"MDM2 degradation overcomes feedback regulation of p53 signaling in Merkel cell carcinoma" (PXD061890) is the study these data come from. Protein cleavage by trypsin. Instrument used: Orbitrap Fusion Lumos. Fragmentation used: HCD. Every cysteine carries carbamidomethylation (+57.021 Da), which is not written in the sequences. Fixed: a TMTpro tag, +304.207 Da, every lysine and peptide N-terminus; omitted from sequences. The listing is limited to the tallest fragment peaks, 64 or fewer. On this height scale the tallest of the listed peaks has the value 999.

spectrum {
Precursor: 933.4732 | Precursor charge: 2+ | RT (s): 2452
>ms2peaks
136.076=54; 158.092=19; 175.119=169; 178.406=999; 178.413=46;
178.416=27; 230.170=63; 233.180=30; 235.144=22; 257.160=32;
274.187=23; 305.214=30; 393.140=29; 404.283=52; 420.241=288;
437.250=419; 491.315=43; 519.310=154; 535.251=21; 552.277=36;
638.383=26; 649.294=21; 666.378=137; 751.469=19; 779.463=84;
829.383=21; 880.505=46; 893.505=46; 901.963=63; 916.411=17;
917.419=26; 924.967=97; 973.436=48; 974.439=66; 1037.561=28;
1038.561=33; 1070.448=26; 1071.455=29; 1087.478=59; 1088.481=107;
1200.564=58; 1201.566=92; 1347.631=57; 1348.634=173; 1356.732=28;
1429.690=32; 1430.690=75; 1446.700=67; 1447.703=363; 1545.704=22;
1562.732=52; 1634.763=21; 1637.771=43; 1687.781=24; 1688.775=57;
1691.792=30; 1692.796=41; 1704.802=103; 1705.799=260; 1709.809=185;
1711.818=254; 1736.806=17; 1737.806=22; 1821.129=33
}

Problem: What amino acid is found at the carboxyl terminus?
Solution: That is arginine (R).

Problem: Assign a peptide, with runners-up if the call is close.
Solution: DVFLNGSYNDYVR
Match confidence: very high
Also possible: none found

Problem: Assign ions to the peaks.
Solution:
136.076,imm(Y)
158.092,y1-NH3
175.119,y1
257.160,y2-NH3
274.187,y2
305.214,whole tag
393.140,internal YND
420.241,b1
437.250,y3
491.315,a2
519.310,b2
535.251,y4-NH3
552.277,y4
638.383,a3
649.294,y5-NH3
666.378,b3
751.469,a4
779.463,b4
829.383,y6
893.505,b5
916.411,y7
973.436,y8
1037.561,b7
1038.561,b7 isotope
1070.448,y9-NH3
1071.455,y9-NH3 isotope
1087.478,y9
1200.564,y10
1347.631,y11
1429.690,b10
1446.700,y12

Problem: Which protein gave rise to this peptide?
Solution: YTH domain-containing protein 1 (YTHDC1, Q96MU7), residues 582 to 594.

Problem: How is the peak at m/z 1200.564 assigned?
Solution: The ion y10 accounts for m/z 1200.564: the last 10 residues (LNGSYNDYVR), charge 1+.

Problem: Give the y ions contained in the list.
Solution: y1, y2, y3, y4, y6, y7, y8, y9, y10, y11 and y12.